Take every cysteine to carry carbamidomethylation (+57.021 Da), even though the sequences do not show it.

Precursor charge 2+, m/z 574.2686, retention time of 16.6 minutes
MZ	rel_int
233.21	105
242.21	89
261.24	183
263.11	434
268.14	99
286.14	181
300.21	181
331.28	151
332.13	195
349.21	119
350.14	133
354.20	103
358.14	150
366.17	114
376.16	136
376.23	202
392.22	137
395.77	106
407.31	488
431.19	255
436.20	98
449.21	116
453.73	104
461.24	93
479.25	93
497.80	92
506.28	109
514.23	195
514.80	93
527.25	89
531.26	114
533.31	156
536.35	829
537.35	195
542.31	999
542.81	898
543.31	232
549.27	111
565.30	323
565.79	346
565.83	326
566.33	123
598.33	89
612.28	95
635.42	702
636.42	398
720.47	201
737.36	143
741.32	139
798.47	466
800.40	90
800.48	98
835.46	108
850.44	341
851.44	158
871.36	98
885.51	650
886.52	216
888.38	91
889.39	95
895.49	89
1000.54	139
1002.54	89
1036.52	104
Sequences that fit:
1. M[Oxidation]DSYVEFIK, 99%
Mods: oxidation on M1 | Chemical formula: C52H78N10O17S | Precursor mass error: -3.5 ppm | Matched intensity: 37% | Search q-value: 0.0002 | Protein's organism: Saccharomyces cerevisiae | Neutral mass: 1146.523 Da | Specificity: one end was not made by the enzyme
Peak identities:
407.31  y_3
536.35  y_4
635.42  y_5
798.47  y_6
885.51  y_7
1000.54  y_8
263.11  b_2
350.14  b_3
612.28  b_5
741.32  b_6
888.38  b_7
242.21  y_2-H2O
332.13  b_3-H2O
565.30  p-H2O++
537.35  y_4 isotope
886.52  y_7 isotope

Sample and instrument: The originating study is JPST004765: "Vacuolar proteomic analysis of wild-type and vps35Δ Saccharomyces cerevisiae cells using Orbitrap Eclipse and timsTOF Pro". The sample was sourced from Saccharomyces cerevisiae. Label-free proteomics of vacuoles isolated from wild-type and vps35Δ (retromer-deficient) Saccharomyces cerevisiae BY4741 cells harvested at stationary phase. The aim is to identify retromer cargoes that accumulate on vacuoles when retromer fails and that promote vacuolar membrane curvature linked to lipid droplet degradation. Experimental condition: strain: BY4741; material: isolated vacuoles; genotype: wild type; time: stationary phase. Peptides were generated by digestion with trypsin. Expect fragment mass errors of up to 0.5 m/z.